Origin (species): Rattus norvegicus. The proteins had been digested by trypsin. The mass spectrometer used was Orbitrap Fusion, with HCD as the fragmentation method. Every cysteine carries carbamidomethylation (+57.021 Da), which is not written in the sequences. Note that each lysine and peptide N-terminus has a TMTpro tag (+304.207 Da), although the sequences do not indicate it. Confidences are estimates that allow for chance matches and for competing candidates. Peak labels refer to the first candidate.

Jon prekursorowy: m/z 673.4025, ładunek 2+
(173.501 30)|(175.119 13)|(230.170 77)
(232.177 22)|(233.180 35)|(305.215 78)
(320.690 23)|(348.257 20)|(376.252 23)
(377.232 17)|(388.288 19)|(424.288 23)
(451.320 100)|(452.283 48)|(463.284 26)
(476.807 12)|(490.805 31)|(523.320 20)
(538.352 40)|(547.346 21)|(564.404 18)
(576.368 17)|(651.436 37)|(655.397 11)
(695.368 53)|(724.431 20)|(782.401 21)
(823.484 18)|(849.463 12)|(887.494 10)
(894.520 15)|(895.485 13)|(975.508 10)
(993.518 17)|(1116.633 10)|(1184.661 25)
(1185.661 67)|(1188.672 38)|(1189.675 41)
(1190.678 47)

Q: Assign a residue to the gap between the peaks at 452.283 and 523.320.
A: The peaks are 71.037 apart, matching alanine (A) with residue mass 71.037.

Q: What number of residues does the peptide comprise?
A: A total of 7 residues.

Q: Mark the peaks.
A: 305.215 = cleaved tag; 424.288 = a1; 451.320 = y1; 452.283 = b1; 523.320 = b2; 564.404 = y2; 651.436 = y3; 695.368 = b4; 782.401 = b5; 823.484 = y5; 894.520 = y6; 895.485 = b6

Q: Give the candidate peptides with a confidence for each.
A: FAGDSLK, 98%